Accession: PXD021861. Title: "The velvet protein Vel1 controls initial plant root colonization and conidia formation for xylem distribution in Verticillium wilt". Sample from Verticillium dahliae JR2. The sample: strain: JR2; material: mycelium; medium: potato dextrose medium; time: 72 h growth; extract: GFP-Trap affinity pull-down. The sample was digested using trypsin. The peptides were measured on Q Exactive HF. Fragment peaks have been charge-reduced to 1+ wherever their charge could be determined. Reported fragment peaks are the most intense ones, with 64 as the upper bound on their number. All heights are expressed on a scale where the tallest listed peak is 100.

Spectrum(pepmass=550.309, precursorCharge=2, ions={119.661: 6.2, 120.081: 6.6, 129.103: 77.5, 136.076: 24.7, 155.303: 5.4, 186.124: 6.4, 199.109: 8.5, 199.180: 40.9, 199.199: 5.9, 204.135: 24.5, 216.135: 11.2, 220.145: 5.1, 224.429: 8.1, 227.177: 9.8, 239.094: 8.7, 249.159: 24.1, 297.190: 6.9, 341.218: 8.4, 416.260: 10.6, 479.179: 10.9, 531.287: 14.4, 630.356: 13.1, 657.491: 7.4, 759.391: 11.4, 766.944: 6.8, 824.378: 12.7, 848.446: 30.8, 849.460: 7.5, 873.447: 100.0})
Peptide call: IINEVDGIAR
Match probability: 99%
Mods: none
Elemental formula: C47H82N14O16
Share of listed intensity explained: 41%
Cleavages seen: 5 of 9
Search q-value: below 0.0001
Taxon: Verticillium dahliae
Order taken from the database: G7-R10
Labelled peaks:
y8	873.45
a2	199.18
y5	531.29
y6	630.36
y7	759.39
y4	416.26
b2	227.18
b3	341.22